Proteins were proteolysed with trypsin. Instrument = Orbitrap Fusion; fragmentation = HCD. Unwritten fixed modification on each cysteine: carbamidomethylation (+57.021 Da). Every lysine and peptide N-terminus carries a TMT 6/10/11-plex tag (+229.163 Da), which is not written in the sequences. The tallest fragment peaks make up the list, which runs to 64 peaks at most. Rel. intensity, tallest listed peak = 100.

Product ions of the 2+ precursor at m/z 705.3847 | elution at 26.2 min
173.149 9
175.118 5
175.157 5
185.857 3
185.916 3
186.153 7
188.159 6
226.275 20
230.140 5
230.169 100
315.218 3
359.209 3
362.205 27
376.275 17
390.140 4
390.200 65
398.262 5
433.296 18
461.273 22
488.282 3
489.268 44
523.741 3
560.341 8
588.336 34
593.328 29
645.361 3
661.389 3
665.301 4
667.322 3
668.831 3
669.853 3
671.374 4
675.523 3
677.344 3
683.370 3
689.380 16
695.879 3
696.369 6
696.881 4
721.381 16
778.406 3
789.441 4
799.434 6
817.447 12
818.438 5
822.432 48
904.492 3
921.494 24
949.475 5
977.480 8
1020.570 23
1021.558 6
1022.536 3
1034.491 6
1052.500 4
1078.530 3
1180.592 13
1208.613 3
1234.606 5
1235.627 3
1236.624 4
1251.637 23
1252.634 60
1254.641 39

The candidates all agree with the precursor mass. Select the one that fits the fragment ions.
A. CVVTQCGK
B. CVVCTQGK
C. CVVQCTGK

CVVTQCGK, labeled A. Count the b and y ions that match: 14 for A, 10 for B and 10 for C.

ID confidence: 99%
Annotation:
* 376.275 = y1
* 433.296 = y2
* 593.328 = y3
* 721.381 = y4
* 822.432 = y5
* 921.494 = y6
* 1020.570 = y7
* 390.200 = b1
* 489.268 = b2
* 588.336 = b3
* 689.380 = b4
* 817.447 = b5
* 977.480 = b6
* 1034.491 = b7
* 671.374 = b4-H2O
* 799.434 = b5-H2O
* 362.205 = a1
* 461.273 = a2
* 560.341 = a3
* 661.389 = a4
* 949.475 = a6
* 696.369 = prec-H2O^2+
* 696.881 = prec-NH3^2+
* 230.169 = whole tag